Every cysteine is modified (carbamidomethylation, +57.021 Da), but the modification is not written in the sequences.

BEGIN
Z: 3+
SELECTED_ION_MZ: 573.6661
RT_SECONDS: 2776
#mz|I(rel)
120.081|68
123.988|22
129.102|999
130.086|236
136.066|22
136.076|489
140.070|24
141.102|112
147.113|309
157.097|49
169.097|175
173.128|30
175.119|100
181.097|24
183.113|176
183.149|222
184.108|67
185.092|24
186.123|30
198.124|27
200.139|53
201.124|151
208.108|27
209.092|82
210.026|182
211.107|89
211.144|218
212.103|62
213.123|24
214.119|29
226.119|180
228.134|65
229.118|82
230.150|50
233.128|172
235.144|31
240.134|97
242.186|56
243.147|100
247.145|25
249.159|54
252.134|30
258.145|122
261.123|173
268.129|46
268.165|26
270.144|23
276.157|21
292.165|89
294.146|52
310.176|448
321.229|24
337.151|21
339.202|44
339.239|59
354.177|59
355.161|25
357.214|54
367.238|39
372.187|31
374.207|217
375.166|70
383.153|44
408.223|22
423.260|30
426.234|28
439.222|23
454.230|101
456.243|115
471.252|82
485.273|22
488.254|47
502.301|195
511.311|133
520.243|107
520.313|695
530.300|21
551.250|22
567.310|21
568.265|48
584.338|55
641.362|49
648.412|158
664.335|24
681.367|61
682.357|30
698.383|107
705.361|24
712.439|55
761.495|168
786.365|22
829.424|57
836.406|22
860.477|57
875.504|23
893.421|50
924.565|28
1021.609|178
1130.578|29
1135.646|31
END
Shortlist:
* INKEVNPYLKPIYK (confidence 0.99)
Mods: none
Elemental formula: C82H131N19O21
Monoisotopic mass: 1717.9767 Da
Mass error: -0.1 ppm
Share of listed intensity explained: 55%
Bond coverage: 11 of 13
Source protein: Conserved domain protein (TDE_2369, Q73K53)
Order not shown by the fragments: I1-N2, K3-E4
Fragment assignments:
y1-H2O 129.102
y4 520.313
Y immonium 136.076
y2 310.176
y1 147.113
y1-NH3 130.086
int(PYL) 374.207
y4-H2O 502.301
y8 1021.609
y6 761.495
y5 648.412
y8(2+) 511.311
b6 698.383
y2-H2O 292.165
b2-NH3 211.107
int(NKEV) 471.252
int(NPY) 375.166
b2 228.134
int(LKP) 339.239
int(NKE-H2O) 354.177
b5 584.338
int(PYLKPI) 712.439
int(KEV) 357.214
a2 200.139
int(NPYL) 488.254
b3-NH3 339.202
int(NKE) 372.187
y9 1135.646
y3 423.260
y7 924.565
b4 485.273
b5-NH3 567.310

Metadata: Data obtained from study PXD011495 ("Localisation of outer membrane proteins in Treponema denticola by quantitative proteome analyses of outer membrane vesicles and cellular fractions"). Sample organism: Treponema denticola ATCC 35405. Conditions of this sample: strain: ATCC 35405. enzyme=trypsin. The peptides were measured on Q Exactive.